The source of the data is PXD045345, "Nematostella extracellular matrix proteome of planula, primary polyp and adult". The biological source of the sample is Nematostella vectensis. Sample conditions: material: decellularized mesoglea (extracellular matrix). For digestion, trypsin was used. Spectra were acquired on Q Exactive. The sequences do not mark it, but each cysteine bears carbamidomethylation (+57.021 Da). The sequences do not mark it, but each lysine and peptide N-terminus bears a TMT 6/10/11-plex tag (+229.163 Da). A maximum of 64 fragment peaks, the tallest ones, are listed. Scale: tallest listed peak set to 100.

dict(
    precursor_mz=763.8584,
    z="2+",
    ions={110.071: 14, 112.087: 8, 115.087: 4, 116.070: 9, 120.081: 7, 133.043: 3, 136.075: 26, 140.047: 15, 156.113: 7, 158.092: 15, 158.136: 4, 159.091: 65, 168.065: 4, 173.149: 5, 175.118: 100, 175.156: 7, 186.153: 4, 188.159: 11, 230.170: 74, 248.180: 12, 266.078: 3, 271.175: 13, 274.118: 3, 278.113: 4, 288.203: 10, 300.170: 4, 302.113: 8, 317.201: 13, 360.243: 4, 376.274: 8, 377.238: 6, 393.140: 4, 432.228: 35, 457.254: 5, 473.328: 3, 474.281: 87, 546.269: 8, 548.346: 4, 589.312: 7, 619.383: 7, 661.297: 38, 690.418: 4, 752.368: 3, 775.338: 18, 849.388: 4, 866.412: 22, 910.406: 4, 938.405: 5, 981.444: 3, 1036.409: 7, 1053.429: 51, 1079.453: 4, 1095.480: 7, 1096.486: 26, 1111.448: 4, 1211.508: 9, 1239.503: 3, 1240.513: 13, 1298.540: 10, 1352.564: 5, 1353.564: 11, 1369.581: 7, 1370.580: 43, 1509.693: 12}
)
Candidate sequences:
#1 SDNDNYDWIR	99%
Intensity explained: 70%; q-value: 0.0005; Protein's organism: Nematostella vectensis; Observed mass: 1525.702 Da
Peak labels:
112.087: imm R-NH3
136.075: imm Y
158.092: y1-NH3
159.091: imm W
175.118: y1
230.170: intact tag
271.175: y2-NH3
274.118: int DW-CO
278.113: int NY
288.203: y2
300.170: int WI
302.113: int DW
317.201: b1
393.140: int DNY
432.228: b2
457.254: y3-NH3
474.281: y3
546.269: b3
589.312: y4
661.297: b4
752.368: y5
775.338: b5
849.388: y6-NH3
866.412: y6
910.406: a6
938.405: b6
981.444: y7
1036.409: b7-NH3
1053.429: b7
1095.480: y8
1211.508: a8
1239.503: b8